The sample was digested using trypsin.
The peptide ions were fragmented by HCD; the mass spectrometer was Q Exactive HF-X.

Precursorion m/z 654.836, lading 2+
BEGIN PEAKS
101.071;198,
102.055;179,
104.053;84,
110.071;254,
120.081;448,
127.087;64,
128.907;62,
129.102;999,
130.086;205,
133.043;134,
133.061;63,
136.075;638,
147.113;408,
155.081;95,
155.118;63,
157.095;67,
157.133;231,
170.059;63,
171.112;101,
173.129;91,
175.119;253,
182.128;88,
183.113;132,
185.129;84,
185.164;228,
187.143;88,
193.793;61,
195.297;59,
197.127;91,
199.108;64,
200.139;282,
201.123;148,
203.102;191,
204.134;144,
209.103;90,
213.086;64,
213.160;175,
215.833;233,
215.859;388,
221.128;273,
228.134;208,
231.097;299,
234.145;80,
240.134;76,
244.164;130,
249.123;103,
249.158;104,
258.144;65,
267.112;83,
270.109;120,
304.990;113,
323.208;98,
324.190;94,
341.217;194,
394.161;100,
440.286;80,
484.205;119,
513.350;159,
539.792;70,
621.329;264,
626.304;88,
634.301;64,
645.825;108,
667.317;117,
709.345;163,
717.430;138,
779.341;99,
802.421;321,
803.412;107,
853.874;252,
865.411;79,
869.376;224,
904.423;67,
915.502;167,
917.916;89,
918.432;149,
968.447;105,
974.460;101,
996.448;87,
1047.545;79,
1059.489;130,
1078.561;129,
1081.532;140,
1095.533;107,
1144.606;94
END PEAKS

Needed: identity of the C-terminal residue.
K = lysine.

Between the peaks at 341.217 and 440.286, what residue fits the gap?
The gap comes to 99.069. The residue that fits is valine (V), residue mass 99.068.

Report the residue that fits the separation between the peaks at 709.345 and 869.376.
That is a gap of 160.031, so it matches cysteine (C) with carbamidomethylation (residue mass 160.031).

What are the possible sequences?
QVLVC[Carbamidomethyl]GYGEVGK 0.99

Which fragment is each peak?
147.11 is y1, 204.13 is y2, 709.35 is y7, 869.38 is y8, 968.45 is y9, 1081.53 is y10, 228.13 is b2, 341.22 is b3, 440.29 is b4, 129.10 is y1-H2O, 130.09 is y1-NH3, 323.21 is b3-H2O, 324.19 is b3-NH3, 101.07 is a1, 200.14 is a2, 645.83 is precursor-H2O 2+, 102.06 is imm E, 133.04 is imm C(cam), 136.08 is imm Y

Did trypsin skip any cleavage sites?
Zero.